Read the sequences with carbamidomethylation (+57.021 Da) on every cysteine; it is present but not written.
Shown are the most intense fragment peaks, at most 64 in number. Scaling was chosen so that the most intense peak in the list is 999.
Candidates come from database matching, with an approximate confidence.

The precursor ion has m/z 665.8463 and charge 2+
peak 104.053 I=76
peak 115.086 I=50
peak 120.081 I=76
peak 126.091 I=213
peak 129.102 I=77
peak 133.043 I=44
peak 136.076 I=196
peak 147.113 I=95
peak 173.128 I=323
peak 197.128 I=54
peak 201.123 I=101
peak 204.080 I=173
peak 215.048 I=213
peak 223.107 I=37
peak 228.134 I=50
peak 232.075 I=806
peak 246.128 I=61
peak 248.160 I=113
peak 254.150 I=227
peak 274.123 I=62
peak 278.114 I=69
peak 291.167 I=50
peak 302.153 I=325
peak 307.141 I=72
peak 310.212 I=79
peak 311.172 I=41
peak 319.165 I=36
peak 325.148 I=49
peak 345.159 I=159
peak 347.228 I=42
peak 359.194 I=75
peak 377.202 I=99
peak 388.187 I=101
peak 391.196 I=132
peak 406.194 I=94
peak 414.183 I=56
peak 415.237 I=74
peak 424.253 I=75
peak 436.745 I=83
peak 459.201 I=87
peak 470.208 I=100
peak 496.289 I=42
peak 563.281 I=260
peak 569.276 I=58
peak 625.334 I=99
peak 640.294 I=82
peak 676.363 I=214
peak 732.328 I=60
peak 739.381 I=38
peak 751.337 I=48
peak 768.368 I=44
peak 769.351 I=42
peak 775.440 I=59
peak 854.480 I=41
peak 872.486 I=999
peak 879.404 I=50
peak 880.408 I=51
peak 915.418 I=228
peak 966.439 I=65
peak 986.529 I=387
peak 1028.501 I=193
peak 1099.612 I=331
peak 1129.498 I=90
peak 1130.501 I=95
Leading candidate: ACLNPVLWETK - 0.99
Formula: C60H95N15O17S
Monoisotopic mass: 1329.6751 Da
Share of listed intensity explained: 55%
Bond coverage: 9 of 10
Observed mass: 1329.678 Da
Marked peaks: 147.113 -> y1, 248.160 -> y2, 377.202 -> y3, 563.281 -> y4, 676.363 -> y5, 775.440 -> y6, 872.486 -> y7, 436.745 -> y7^2, 986.529 -> y8, 1099.612 -> y9, 232.075 -> b2, 345.159 -> b3, 459.201 -> b4, 129.102 -> y1-18, 359.194 -> y3-18, 854.480 -> y7-18, 204.080 -> a2, 197.128 -> int PV, 228.134 -> int LN, 246.128 -> int CL-28, 274.123 -> int CL, 310.212 -> int PVL, 311.172 -> int NPV, 424.253 -> int LNPV, 496.289 -> int PVLW, 625.334 -> int PVLWE, 133.043 -> C(cam) immonium

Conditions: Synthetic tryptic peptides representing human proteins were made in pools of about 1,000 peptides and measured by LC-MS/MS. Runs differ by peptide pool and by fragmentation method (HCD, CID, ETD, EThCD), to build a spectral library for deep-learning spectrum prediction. Recorded for this sample: run type: standard; material: synthetic tryptic peptide pool. Setup: Orbitrap Fusion ETD, HCD. These are synthetic peptides, not a digest.